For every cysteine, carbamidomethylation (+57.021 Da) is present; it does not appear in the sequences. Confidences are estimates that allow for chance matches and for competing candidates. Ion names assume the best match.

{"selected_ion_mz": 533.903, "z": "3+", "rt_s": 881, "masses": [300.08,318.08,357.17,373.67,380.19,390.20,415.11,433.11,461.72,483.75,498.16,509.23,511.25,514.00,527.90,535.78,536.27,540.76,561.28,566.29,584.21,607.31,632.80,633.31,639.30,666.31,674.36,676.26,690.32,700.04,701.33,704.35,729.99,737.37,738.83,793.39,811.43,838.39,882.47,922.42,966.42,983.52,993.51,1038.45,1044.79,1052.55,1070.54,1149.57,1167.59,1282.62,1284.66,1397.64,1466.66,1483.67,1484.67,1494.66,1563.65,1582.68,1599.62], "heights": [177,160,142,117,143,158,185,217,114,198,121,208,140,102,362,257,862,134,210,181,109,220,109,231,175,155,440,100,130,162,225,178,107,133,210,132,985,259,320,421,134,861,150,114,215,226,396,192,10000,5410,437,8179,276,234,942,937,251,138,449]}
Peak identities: 561.28 -> y5, 674.36 -> y6, 811.43 -> y7, 882.47 -> y8, 983.52 -> y9, 1070.54 -> y10, 535.78 -> y10(2+), 1167.59 -> y11, 1282.62 -> y12, 1397.64 -> y13, 1484.67 -> y14, 318.08 -> b3, 433.11 -> b4, 483.75 -> y9-NH3(2+), 1052.55 -> y10-H2O, 1149.57 -> y11-H2O, 632.80 -> y12-H2O(2+), 633.31 -> y12-NH3(2+), 690.32 -> y13-H2O(2+), 1466.66 -> y14-H2O, 300.08 -> b3-H2O, 415.11 -> b4-H2O, 527.90 -> precursor-H2O(3+), 357.17 -> PSTA internal, 380.19 -> HLE internal, 509.23 -> HLEE internal, 607.31 -> PSTAHL internal
Best hit: DSDDPSTAHLEEGVK
Est. probability: 99%
Competing matches: none in contention
Monoisotopic mass: 1598.7060 Da; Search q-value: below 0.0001; Species: Periconia digitata; Neutral mass: 1598.687 Da

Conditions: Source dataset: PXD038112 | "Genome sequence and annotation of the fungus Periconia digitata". The sample was obtained from Periconia digitata. Recorded for this sample: strain: Y3 (CNCM I-4278); material: mycelium. Digestion: trypsin. MS instrument: timsTOF Pro.